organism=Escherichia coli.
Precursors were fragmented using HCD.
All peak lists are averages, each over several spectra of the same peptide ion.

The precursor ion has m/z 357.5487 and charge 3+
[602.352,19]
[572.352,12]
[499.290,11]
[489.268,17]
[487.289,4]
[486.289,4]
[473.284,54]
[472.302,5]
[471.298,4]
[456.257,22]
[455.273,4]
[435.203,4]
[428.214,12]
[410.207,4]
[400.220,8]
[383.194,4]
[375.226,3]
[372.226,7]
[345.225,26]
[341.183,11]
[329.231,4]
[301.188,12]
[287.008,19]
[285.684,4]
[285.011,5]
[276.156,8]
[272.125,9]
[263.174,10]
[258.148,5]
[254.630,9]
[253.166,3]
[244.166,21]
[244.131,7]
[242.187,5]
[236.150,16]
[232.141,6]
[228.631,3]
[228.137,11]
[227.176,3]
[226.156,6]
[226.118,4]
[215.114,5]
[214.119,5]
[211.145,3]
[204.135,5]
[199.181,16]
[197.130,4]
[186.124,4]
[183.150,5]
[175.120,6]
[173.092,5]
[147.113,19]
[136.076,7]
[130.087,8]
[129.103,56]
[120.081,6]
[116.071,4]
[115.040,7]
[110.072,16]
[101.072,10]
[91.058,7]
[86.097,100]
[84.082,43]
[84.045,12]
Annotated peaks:
y2 232.141
y3 345.225
y4 473.284
y5 572.352
y9^2 486.289
b4 400.220
b5 499.290
y2-17 215.114
y4-18 455.273
y4-17 456.257
y4-17^2 228.631
b2-17 211.145
b4-17 383.194
a4 372.226
a5 471.298
int. DGV 272.125
immonium Q-17 84.045
immonium K-17 84.082
immonium L/I 86.097
immonium Q 101.072
Likeliest peptide: VKDGVVQLRG (0.99)
Formula: C46H83N15O14
Calculated mass: 1069.6244 Da
Backbone bonds with an ion: 6 of 9
Source protein: Nitrite reductase (NADH) small subunit (nirD, P0A9I8)
Protein's organism: Escherichia coli
Order taken from the database: K2-G4, R9-G10